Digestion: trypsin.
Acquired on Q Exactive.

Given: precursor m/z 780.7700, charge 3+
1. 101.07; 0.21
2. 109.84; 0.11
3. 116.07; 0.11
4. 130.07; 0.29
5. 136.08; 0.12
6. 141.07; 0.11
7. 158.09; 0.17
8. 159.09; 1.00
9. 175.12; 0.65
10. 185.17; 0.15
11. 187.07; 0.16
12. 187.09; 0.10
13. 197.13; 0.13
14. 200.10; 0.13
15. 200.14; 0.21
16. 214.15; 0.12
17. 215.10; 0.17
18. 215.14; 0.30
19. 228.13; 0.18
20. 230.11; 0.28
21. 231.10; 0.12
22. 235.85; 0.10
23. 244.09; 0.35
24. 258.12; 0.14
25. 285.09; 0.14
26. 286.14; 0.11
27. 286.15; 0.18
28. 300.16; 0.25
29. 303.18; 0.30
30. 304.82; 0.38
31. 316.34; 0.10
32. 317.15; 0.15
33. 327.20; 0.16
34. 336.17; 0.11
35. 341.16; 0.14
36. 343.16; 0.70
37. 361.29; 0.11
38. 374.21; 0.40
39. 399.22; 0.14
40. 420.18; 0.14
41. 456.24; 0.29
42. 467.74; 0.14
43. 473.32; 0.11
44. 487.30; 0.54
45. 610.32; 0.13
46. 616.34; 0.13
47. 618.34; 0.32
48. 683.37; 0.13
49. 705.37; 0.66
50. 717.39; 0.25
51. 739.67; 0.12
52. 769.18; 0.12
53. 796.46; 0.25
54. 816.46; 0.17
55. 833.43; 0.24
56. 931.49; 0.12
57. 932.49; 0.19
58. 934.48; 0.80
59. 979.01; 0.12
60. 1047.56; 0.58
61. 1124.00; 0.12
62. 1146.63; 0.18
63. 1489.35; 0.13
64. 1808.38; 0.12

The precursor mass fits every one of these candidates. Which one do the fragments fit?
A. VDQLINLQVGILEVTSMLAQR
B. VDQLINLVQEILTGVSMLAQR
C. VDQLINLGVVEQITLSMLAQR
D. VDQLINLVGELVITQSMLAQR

D

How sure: 0.99
Explained peaks: 934.48 (y8) | 343.16 (b3) | 705.37 (y6) | 175.12 (y1) | 1047.56 (y9) | 487.30 (y4) | 374.21 (y3) | 244.09 (internal DQ) | 618.34 (y5) | 215.14 (internal IT) | 303.18 (y2) | 456.24 (b4) | 230.11 (internal TQ) | 300.16 (internal GEL) | 796.46 (b7) | 833.43 (y7) | 101.07 (imm. Q) | 200.14 (internal IN-CO) | 228.13 (internal IN) | 1146.63 (y10) | 286.15 (y2-NH3) | 215.10 (b2) | 158.09 (y1-NH3) | 187.07 (internal GE) | 327.20 (internal NLV) | 317.15 (internal TQS) | 399.22 (internal LVGE) | 467.74 (y8++) | 197.13 (internal IT-H2O) | 200.10 (internal AQ) | 683.37 (b6) | 286.14 (internal VGE)